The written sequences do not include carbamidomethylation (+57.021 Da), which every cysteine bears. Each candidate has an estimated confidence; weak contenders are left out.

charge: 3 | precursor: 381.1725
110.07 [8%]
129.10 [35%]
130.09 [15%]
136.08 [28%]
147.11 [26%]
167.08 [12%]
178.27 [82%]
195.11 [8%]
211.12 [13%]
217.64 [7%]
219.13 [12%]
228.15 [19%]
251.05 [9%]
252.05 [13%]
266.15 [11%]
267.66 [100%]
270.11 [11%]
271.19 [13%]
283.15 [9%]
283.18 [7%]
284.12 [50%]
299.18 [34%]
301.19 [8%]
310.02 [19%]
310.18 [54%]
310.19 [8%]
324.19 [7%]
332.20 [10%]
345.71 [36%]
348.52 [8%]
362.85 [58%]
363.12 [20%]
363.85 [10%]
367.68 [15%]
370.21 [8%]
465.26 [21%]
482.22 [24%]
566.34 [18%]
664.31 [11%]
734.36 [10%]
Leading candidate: ARAPS[Phospho]PGDYK
Conf.: 99%
Mods: phosphorylation on S5 | Elemental formula: C46H73N14O18P | Calculated monoisotopic mass: 1140.4965 Da | Error: -0.7 ppm | Explained intensity: 38% | Bonds covered: 5 of 9 | Observed mass: 1140.496 Da | Residues the ladder does not order: A1-R2, P4-P6, G7-D8
Peak assignments: 310.18 y_2 | 129.10 y_1-H2O | 299.18 b_3 | 136.08 imm Y | 147.11 y_1 | 482.22 y_4 | 465.26 b_5-H3PO4 | 228.15 b_2 | 367.68 b_8-H3PO4^2 | 130.09 y_1-NH3 | 271.19 a_3 | 211.12 b_2-NH3 | 270.11 internal PGD | 734.36 b_8-H3PO4 | 348.52 parent-H3PO4^3

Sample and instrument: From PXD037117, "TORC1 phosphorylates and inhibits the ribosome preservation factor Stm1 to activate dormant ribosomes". The study covers Saccharomyces cerevisiae and Homo sapiens. The sample: extract: phosphopeptides (Fe(III)-IMAC enrichment). Source instrument: Orbitrap Fusion Lumos.